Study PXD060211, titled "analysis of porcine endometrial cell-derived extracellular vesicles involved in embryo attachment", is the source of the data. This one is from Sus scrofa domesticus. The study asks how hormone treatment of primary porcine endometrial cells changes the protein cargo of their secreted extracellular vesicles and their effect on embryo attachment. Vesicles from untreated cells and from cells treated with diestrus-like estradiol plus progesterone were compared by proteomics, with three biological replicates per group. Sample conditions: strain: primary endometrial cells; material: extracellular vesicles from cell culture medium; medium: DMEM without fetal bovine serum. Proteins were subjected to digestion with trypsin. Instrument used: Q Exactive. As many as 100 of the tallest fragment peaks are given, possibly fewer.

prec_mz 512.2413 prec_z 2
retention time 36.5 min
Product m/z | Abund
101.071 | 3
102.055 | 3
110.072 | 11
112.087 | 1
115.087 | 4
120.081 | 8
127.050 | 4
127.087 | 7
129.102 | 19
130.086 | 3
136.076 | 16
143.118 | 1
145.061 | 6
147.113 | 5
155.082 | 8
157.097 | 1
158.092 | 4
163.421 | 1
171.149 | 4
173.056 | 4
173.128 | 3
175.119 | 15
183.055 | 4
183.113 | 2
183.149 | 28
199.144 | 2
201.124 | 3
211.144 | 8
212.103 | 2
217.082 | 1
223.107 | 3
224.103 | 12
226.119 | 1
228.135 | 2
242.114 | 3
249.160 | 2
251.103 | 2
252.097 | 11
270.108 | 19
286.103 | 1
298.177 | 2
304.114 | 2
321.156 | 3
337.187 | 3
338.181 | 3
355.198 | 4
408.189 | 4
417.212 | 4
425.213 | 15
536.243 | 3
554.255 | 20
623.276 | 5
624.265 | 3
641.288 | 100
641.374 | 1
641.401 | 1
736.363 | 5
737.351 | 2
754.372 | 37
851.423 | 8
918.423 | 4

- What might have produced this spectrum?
  1) DGPLSESYR, very strong, 99%

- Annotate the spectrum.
  102.055 Imm-E, 112.087 Imm-R-NH3, 127.087 GP-CO internal, 136.076 Imm-Y, 145.061 a2, 155.082 GP internal, 158.092 y1-NH3, 173.056 b2, 173.128 LS-CO internal, 175.119 y1, 183.113 LS-H2O internal, 183.149 PL-CO internal, 201.124 LS internal, 211.144 PL internal, 217.082 SE internal, 223.107 SY-CO internal, 242.114 a3, 251.103 SY internal, 252.097 b3-H2O, 270.108 b3, 286.103 SES-H2O internal, 298.177 PLS internal, 304.114 SES internal, 321.156 y2-NH3, 338.181 y2, 355.198 GPLS internal, 408.189 y3-NH3, 417.212 y7-H2O(2+), 425.213 y3, 536.243 y4-H2O, 554.255 y4, 623.276 y5-H2O, 624.265 y5-NH3, 641.288 y5, 736.363 y6-H2O, 737.351 y6-NH3, 754.372 y6, 851.423 y7